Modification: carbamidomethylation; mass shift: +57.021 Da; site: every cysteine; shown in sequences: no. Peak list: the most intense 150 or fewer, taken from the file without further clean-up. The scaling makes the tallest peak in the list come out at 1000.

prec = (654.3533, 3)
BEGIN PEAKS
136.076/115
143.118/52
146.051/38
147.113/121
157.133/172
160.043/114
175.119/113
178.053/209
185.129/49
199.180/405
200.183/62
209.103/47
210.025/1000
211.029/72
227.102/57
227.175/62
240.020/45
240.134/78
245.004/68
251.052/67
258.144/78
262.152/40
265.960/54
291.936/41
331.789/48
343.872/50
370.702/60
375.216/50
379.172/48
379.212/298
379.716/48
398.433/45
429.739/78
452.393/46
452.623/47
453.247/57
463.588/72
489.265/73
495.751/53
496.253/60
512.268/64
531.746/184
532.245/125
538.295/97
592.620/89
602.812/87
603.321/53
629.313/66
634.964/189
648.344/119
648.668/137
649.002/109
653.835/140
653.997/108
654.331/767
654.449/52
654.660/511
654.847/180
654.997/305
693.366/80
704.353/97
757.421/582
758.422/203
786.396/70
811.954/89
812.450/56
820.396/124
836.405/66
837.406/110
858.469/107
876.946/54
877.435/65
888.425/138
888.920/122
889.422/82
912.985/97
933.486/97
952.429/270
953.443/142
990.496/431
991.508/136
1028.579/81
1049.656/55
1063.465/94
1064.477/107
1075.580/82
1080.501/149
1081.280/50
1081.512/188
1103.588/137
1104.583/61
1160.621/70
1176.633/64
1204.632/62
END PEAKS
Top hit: YNERISGLGLTPEQKQK, fairly confident, 90%
Formula: C85H141N25O28
Monoisotopic mass: 1960.0378 Da
Explained intensity: 29%
Bonds covered: 6 of 16
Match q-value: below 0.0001
Protein: Apoptosis-inducing factor 1, mitochondrial (AIFM1, O95831)
Taxon: Homo sapiens
Observed mass: 1960.038 Da
Explained peaks:
136.076: Y immonium
147.113: y1
258.144: y2-NH3
370.702: y6-NH3^2+
379.212: y6^2+
379.716: y6^2+ isotope
429.739: y7^2+
495.751: b9^2+
496.253: b9^2+ isotope
602.812: b11^2+
648.344: precursor-H2O^3+
648.668: precursor-NH3^3+
649.002: precursor-NH3^3+ isotope
757.421: y6
758.422: y6 isotope
820.396: b7
858.469: y7
933.486: b8
990.496: b9
991.508: b9 isotope
1028.579: y9
1103.588: b10
1104.583: b10 isotope
1176.633: a11
1204.632: b11

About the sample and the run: Organisms in this study: Homo sapiens and Mus musculus. Digestion: trypsin. Data acquired on Q Exactive.